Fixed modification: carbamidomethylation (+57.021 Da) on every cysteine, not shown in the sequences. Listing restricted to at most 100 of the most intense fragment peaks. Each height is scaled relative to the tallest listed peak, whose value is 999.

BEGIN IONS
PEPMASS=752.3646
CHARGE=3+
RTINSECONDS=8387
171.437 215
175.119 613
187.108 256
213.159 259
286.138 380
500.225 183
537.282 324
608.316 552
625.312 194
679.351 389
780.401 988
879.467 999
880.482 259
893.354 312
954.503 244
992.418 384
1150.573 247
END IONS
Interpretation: SPYAACDAGVLGDVVTAAFSQR
Probability correct: 0.90
PTMs: only the fixed ones; Calculated mass: 2254.0688 Da; Intensity explained: 80%; Backbone bonds with an ion: 9 of 21; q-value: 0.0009; Observed mass: 2254.072 Da; Stretches of unproven order: S1-G9, G12-V14, F19-Q21
Annotation: y1 = 175.119; int(VL) = 213.159; int(LGD) = 286.138; y4 = 537.282; y5 = 608.316; y6 = 679.351; y7 = 780.401; y8 = 879.467; b9 = 893.354; b10 = 992.418; y11 = 1150.573

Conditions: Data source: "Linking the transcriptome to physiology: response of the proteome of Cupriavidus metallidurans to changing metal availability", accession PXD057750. Species sampled: Cupriavidus metallidurans CH34. Sample details: medium: Tris-buffered mineral salt medium with sodium gluconate. Digestion was done with trypsin. Mass spectrometer Orbitrap Exploris 480, fragmentation HCD.